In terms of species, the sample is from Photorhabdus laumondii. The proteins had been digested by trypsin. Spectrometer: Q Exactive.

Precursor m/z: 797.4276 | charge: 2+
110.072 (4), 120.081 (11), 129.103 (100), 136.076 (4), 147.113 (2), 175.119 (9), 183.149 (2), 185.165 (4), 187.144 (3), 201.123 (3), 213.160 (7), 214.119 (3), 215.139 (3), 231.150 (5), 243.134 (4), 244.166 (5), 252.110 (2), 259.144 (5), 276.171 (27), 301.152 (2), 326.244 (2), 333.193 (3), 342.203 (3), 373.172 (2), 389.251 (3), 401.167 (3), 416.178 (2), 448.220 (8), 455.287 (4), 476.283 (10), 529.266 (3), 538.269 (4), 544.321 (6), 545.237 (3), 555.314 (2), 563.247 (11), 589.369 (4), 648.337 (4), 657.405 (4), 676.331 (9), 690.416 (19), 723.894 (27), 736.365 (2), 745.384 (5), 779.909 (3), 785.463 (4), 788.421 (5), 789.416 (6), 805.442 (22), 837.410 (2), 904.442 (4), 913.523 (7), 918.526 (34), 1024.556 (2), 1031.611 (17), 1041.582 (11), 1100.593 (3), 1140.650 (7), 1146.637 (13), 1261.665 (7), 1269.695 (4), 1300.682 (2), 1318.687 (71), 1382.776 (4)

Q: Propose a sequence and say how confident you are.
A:
1. FKGDDILDTISLTR - 0.99

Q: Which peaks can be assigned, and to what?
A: 120.081 F immonium, 175.119 y1, 187.144 int. TI-CO, 201.123 int. IS, 215.139 int. TI, 259.144 b2-NH3, 276.171 b2, 301.152 int. KGD, 333.193 b3, 342.203 int. DIL, 389.251 y3, 401.167 int. GDDI, 416.178 int. KGDD, 448.220 b4, 476.283 y4, 545.237 b5-H2O, 563.247 b5, 589.369 y5, 648.337 a6, 676.331 b6, 690.416 y6, 723.894 y13²⁺, 788.421 precursor-H2O²⁺, 789.416 b7, 805.442 y7, 904.442 b8, 918.526 y8, 1031.611 y9, 1146.637 y10, 1261.665 y11, 1300.682 b12-H2O, 1318.687 b12
Probably co-isolated: LVLEVQQQLGGGVVR, 2+, precursor 797.97. Ions: 213.160 b2, 326.244 b3, 455.287 b4, 544.321 y6, 657.405 y7, 785.463 y8, 913.523 y9, 1041.582 y10, 1140.650 y11, 1269.695 y12, 1382.776 y13